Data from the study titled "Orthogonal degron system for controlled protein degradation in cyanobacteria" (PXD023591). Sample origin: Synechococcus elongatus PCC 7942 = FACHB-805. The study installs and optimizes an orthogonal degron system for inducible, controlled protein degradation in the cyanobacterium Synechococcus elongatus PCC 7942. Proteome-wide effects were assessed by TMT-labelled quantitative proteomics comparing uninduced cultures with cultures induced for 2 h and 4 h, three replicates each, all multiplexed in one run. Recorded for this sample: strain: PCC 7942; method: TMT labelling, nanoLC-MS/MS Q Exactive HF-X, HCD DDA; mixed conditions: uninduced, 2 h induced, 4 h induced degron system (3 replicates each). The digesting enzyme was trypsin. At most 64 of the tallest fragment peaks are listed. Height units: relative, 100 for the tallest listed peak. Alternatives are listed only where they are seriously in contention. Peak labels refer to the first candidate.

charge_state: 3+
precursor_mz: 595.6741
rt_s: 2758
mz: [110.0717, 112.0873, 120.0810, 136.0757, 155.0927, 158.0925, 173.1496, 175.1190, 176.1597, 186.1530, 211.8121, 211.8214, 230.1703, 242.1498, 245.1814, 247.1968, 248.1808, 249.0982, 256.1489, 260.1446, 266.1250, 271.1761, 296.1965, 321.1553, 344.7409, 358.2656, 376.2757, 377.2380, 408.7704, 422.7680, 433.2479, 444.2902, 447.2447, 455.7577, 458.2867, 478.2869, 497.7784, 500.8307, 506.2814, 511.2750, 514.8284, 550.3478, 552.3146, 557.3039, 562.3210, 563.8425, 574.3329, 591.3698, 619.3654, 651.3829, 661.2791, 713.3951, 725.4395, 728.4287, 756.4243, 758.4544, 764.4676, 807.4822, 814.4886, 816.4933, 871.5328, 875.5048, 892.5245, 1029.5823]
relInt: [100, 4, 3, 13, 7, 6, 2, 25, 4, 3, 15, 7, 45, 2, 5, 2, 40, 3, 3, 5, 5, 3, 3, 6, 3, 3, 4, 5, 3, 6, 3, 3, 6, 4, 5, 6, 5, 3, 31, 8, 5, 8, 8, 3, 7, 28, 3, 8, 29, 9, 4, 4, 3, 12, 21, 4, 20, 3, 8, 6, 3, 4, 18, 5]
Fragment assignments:
  175.1190 y1
  552.3146 y4
  651.3829 y5
  764.4676 y6
  892.5245 y7
  1029.5823 y8
  377.2380 b1
  506.2814 b2
  619.3654 b3
  756.4243 b4
  447.2447 b5++
  511.2750 b6++
  158.0925 y1-NH3
  321.1553 y2-NH3
  875.5048 y7-NH3
  478.2869 a2
  591.3698 a3
  728.4287 a4
  242.1498 int. QL
  266.1250 int. HQ
  110.0717 Imm-H
  112.0873 Imm-R-NH3
  120.0810 Imm-F
  136.0757 Imm-Y
  230.1703 whole tag
Possible identities:
1. [+229.1629]-FELHHQLVTLYR, confident
Modified residues: a TMT 6/10/11-plex tag on the N-terminus | Molecular formula: C81[13C]4H130N21[15N]O20 | Precursor error: +3.8 ppm | Share of listed intensity explained: 63% | Cleavages seen: 9 of 11 | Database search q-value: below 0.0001 | Source protein: Uncharacterized protein (Synpcc7942_0167, Q31RX0) | Protein positions: 10-21